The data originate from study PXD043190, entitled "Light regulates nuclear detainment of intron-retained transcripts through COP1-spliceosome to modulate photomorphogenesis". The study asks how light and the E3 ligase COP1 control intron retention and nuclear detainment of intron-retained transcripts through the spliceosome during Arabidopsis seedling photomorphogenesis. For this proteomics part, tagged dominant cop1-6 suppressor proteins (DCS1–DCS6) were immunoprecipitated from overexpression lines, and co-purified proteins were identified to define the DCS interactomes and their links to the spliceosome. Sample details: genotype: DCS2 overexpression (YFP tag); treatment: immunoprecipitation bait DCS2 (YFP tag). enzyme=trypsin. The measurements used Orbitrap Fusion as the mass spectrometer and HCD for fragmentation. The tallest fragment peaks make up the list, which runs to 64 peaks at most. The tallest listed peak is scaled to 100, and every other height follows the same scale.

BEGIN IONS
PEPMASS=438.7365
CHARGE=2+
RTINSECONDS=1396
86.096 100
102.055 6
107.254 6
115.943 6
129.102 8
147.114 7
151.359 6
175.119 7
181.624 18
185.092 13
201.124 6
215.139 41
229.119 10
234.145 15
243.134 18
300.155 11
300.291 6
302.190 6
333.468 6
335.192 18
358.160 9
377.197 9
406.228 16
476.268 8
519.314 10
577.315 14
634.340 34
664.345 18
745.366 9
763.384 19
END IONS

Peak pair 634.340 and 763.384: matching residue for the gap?
The match is glutamate (E): gap 129.044, residue mass 129.043.

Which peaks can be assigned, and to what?
imm L/I 86.10; imm E 102.06; y1-H2O 129.10; y1 147.11; internal DL-CO 201.12; a2 215.14; internal DL 229.12; y2 234.15; b2 243.13; internal DLA 300.16; y3 335.19; b3 358.16; y4 406.23; y5 519.31; y6 634.34; y7-H2O 745.37; y7 763.38

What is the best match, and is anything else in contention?
LEDLATSK (confident)

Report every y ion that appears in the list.
y1, y2, y3, y4, y5, y6 and y7.

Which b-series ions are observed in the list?
b2 and b3.

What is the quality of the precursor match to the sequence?
The m/z calculates to 438.7373, so the error is -1.8 ppm.

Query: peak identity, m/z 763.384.
What appears at m/z 763.384 is y7, namely the last 7 residues (EDLATSK), charge 1+.